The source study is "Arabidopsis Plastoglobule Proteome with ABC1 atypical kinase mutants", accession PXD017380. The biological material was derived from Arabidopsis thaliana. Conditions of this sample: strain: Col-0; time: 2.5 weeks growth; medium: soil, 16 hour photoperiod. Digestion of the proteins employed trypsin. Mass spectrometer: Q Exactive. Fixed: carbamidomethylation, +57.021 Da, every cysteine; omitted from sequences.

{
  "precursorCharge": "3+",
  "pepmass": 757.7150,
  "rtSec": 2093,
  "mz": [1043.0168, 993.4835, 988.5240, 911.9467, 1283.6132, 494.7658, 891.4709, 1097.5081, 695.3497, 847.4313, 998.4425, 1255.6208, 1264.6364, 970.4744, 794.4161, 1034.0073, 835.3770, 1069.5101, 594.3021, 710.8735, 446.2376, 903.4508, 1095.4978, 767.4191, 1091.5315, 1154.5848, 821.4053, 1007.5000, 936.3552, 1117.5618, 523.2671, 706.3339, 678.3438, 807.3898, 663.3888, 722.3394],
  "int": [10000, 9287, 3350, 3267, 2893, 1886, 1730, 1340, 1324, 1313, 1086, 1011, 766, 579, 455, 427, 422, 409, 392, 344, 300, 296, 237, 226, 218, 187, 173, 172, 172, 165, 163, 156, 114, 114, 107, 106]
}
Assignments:
y17^2	1043.0168
y16^2	993.4835
y9	988.5240
y15^2	911.9467
b10	1283.6132
y9^2	494.7658
y8	891.4709
y6	695.3497
y14^2	847.4313
a10	1255.6208
y11	1264.6364
y7	794.4161
y17-18^2	1034.0073
y5	594.3021
y12^2	710.8735
y8^2	446.2376
y13^2	767.4191
b8	1007.5000
y10	1117.5618
y4	523.2671
Leading candidate: SVVYECLRFEPPVTAQYGR (0.99)
Modifications: only the fixed ones
Elemental formula: C102H155N27O30S
Cleavages seen: 14 of 18
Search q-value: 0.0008
Measured neutral mass: 2270.123 Da